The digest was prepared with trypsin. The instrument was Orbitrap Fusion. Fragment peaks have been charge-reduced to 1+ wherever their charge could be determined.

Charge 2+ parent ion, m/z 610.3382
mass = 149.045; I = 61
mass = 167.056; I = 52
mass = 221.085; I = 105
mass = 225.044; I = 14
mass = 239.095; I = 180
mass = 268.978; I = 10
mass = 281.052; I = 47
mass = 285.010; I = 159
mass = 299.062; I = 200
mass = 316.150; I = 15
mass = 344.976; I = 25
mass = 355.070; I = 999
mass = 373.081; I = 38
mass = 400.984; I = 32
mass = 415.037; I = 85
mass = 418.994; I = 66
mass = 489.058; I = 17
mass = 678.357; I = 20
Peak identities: b3+ = 316.150, y5+ = 678.357
Match: ISDLLFELNR
Assignment confidence: possible